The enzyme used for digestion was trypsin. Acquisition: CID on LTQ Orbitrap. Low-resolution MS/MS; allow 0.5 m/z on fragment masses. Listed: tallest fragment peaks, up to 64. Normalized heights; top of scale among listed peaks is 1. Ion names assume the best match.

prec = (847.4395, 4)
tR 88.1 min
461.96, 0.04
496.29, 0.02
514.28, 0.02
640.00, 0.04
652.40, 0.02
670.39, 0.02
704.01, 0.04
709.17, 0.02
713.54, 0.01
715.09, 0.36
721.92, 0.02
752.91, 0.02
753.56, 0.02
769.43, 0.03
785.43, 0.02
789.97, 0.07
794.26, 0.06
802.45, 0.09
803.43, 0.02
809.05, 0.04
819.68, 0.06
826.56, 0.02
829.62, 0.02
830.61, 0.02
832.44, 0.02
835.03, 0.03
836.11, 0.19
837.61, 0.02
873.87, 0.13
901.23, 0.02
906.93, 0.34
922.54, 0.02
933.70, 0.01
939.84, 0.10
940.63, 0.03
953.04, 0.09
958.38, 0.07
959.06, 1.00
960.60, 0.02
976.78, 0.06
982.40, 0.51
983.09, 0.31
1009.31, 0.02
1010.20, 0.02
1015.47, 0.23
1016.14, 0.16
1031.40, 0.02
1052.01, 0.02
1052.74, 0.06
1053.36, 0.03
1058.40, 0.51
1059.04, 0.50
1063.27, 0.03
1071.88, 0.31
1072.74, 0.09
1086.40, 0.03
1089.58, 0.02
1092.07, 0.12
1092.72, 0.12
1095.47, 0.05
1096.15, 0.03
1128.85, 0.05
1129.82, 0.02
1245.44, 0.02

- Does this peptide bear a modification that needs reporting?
  None to report.

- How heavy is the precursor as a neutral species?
  3385.729 Da, where the mass equals 4 times (m/z − 1.00728).

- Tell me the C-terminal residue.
  Lysine, K.

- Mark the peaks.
  y13^2	704.01
y15^2	789.97
y18^2	959.06
y20^2	1071.88
y20^3	715.09
y22^3	802.45
y23^3	836.11
y24^3	873.87
y25^3	906.93
y26^3	939.84
y28^3	982.40
y29^3	1015.47
y30^3	1058.40
y31^3	1092.07
b8	769.43
y10-18	1031.40

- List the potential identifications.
  * ITEVAGVVLTFDPKPIKGDWNGAGAHTNYSTK, 0.99

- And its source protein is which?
  Glutamine synthetase nodule isozyme (GS1, P08282, Pisum sativum), residues 223 to 254 (other genes whose proteins hold it: 2).

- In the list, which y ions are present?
  y13, y15, y18, y20, y22, y23, y24, y25, y26, y28, y29, y30 and y31.

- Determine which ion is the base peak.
  You are looking at y18^2 at m/z 959.06, which corresponds to the last 18 residues (PIKGDWNGAGAHTNYSTK), charge 2+.

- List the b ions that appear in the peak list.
  b8.